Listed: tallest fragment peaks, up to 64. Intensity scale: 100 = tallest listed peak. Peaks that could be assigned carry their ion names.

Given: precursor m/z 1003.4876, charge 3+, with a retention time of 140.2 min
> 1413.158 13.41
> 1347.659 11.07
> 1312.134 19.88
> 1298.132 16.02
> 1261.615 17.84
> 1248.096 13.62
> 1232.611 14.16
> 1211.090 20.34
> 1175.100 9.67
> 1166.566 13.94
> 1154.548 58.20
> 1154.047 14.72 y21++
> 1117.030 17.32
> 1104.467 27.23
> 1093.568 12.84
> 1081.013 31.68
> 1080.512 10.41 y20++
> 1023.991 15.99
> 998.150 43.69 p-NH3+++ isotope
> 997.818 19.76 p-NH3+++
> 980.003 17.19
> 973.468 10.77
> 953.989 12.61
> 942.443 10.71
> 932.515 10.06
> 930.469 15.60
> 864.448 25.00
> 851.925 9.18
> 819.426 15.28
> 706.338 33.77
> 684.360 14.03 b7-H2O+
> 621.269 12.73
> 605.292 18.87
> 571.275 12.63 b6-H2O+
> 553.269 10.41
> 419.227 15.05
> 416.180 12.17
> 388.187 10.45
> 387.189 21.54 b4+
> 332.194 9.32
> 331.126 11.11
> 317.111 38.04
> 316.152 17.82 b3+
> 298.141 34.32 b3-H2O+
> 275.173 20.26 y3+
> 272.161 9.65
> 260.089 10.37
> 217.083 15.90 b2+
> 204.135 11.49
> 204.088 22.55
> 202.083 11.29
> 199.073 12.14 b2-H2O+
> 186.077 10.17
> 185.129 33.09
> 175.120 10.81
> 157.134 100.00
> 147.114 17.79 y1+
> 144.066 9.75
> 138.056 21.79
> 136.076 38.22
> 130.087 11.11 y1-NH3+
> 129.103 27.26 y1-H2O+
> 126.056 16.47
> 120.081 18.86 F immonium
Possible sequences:
  DTVATTLFNTQDSSDLAERPEDVVEGAK [fairly confident]
Matched intensity: 25%; Bond coverage: 7 of 27; Observed mass: 3007.441 Da; Order not fixed by the main ion series: D1-T2, T5-L7, N9-E25, G26-A27

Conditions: The sample was obtained from Bombyx mori. The digest was prepared with trypsin. Acquired on Q Exactive HF with HCD.